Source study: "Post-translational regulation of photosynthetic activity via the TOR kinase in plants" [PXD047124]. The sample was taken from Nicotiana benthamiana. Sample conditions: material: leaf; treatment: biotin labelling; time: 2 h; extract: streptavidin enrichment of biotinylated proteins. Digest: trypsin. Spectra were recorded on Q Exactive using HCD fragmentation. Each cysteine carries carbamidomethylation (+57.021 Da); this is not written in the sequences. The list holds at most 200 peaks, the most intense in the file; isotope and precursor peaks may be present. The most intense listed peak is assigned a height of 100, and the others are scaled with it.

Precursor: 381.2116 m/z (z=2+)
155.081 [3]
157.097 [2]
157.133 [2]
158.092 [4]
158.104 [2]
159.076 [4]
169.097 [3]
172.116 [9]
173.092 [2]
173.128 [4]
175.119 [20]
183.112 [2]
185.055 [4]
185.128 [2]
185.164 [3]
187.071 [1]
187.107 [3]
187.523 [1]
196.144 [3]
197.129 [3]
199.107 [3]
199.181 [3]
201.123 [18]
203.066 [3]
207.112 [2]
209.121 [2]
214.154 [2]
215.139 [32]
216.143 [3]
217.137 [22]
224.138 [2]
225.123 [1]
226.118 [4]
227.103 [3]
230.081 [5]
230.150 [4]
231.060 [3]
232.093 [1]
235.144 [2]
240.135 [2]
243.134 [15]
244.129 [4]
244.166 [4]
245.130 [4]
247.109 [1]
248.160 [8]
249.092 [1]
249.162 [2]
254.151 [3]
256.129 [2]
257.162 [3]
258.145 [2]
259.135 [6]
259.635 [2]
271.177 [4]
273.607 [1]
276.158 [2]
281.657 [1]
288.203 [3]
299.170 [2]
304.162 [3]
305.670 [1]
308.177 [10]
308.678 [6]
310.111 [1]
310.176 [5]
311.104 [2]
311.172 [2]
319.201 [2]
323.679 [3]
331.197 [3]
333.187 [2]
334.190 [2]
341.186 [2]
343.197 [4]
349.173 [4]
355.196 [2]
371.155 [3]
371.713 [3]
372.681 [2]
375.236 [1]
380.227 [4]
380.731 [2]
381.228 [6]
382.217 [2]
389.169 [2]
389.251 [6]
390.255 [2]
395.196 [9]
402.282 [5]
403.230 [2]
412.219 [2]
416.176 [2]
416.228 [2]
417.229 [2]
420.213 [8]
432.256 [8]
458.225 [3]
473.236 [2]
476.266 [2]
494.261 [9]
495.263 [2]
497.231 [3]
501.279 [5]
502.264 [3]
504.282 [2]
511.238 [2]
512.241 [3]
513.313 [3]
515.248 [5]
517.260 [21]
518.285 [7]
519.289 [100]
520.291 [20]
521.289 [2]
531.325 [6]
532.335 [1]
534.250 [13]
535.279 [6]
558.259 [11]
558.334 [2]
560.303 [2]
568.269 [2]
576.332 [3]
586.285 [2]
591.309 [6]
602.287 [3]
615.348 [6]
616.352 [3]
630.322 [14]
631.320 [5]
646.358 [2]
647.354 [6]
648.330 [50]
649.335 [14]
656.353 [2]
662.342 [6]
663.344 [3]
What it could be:
1. IESGSIR (90%)
2. LESGSIR (5%)
I/L variants: identical fragment masses.
Modifications: none; Formula: C31H56N10O12; Theoretical neutral mass: 760.4079 Da; Precursor error: +1.0 ppm; Intensity explained: 41%; Bond coverage: 6 of 6
Explained peaks for the first candidate:
- 519.289: y5
- 648.330: y6
- 215.139: a2
- 520.291: y5 M+1
- 175.119: y1
- 243.134: b2
- 630.322: y6-H2O
- 649.335: y6 M+1
- 432.256: y4
- 501.279: y5-H2O
- 631.320: y6-H2O M+1
- 158.092: y1-NH3
- 271.177: y2-NH3
- 502.264: y5-NH3
- 216.143: a2 M+1
- 288.203: y2
- 240.135: int(GSI-H2O)
- 521.289: y5 M+2
- 258.145: int(GSI)
- 375.236: y3
- 225.123: b2-H2O
- 232.093: int(SGS)
Probably co-isolated: KDVDGAYM(ox)TK (3+), giving b2 244.129, y2 248.160, b3 343.197, y3 395.196, b4 458.225, b5 515.248, y4 558.259, b6 586.285